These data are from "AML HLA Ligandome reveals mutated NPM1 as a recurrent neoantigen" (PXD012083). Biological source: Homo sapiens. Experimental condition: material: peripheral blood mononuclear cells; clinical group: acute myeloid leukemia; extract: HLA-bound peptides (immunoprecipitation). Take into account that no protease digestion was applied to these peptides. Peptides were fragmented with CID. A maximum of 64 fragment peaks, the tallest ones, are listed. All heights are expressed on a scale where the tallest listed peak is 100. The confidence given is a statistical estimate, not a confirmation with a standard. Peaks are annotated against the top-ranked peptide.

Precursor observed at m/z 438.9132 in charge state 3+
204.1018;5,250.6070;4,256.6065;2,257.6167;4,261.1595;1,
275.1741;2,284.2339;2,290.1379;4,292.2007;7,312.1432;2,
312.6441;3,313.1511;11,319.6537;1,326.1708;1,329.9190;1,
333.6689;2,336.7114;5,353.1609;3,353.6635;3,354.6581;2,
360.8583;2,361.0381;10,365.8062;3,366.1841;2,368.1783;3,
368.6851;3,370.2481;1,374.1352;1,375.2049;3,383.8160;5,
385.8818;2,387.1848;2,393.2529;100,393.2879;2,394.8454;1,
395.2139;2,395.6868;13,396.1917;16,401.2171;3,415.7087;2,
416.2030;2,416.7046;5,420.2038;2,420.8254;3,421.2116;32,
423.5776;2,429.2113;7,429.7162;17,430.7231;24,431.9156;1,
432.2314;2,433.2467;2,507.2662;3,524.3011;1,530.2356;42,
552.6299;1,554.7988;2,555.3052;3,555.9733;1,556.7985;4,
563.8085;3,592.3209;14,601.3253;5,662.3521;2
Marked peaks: 393.25 is y7 2+, 524.30 is y9 2+, 530.24 is b4, 507.27 is b8 2+, 563.81 is b9 2+, 592.32 is b10 2+, 554.80 is b9-H2O 2+, 555.31 is b9-H2O 2+ isotope
Top candidate: [-17.0265]-QRFDARQKIGL (prob. 95%)
Formula: C58H95N19O16 | Monoisotopic mass: 1313.7204 Da | Matched intensity: 40% | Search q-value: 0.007 | Measured neutral mass: 1313.718 Da | Residues the ladder does not order: Q1-R2, F3-D4, A5-K8